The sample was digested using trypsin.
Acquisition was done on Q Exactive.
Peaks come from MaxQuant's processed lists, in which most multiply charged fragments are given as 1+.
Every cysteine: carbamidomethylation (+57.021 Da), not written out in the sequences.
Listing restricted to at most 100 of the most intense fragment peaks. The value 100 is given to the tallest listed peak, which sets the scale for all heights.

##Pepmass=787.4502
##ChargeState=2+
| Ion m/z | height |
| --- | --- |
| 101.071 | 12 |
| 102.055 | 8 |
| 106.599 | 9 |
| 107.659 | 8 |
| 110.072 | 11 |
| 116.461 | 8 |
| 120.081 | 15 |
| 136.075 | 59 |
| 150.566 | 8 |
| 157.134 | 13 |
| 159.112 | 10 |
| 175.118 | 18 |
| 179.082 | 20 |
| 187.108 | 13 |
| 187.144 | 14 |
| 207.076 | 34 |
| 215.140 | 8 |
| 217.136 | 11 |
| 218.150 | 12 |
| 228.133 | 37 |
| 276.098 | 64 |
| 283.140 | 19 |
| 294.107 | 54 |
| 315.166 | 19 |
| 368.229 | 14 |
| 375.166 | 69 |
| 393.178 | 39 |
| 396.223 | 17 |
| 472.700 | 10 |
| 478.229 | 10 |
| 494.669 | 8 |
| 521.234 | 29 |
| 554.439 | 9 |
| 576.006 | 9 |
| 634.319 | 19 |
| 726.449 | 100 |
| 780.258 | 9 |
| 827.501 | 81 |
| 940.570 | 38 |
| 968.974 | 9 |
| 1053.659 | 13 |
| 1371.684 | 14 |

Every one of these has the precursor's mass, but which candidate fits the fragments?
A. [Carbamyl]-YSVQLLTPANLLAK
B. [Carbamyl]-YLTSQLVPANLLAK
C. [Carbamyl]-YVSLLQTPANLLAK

A, which is [Carbamyl]-YSVQLLTPANLLAK. A count of matched b and y ions gives 10 for A, 3 for B and 5 for C.

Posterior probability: 0.90
Matched peaks: y_2 (218.150) | y_7 (726.449) | y_8 (827.501) | y_9 (940.570) | y_10 (1053.659) | b_1 (207.076) | b_2 (294.107) | b_3 (393.178) | b_4 (521.234) | b_5 (634.319) | b_2-H2O (276.098) | b_3-H2O (375.166) | a_1 (179.082) | internal-SV-CO (159.112) | internal-SV (187.108) | internal-LT-CO (187.144) | internal-LT (215.140) | internal-VQ (228.133) | internal-PAN (283.140) | internal-SVQ (315.166) | internal-PANL (396.223) | imm(Q) (101.071) | imm(Y) (136.075)